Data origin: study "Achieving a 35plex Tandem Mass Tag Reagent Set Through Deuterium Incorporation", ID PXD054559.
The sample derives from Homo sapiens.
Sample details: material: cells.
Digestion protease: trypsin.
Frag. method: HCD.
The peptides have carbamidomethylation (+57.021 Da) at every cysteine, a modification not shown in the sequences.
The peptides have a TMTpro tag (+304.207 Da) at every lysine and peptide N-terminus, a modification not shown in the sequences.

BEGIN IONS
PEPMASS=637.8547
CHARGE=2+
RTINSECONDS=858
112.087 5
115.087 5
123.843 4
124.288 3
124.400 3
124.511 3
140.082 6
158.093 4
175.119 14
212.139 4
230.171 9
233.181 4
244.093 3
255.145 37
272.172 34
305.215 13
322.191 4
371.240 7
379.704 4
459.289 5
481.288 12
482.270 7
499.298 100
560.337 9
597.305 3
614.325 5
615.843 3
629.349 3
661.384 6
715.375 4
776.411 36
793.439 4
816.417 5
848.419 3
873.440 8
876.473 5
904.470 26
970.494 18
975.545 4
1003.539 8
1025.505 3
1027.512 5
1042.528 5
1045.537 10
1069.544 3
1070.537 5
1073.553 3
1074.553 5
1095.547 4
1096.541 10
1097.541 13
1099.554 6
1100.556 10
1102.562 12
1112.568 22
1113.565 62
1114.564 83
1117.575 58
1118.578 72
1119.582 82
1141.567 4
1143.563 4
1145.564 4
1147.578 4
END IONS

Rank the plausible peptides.
PGTTDQVPR
P(correct): 99%
Alternatives: -

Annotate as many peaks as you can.
175.119: y1, 272.172: y2, 371.240: y3, 499.298: y4, 614.325: y5, 715.375: y6, 816.417: y7, 873.440: y8, 459.289: b2, 560.337: b3, 661.384: b4, 776.411: b5, 904.470: b6, 1003.539: b7, 158.093: y1-NH3, 255.145: y2-NH3, 481.288: y4-H2O, 482.270: y4-NH3, 876.473: a6, 975.545: a7, 112.087: imm R-NH3, 305.215: whole tag

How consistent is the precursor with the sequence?
The computed m/z is 637.8548; the error is therefore -0.2 ppm.

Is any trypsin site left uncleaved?
Missed sites: 0.

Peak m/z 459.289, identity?
Ion: b2. m/z: 459.289. Corresponds to the first 2 residues (PG), charge 1+.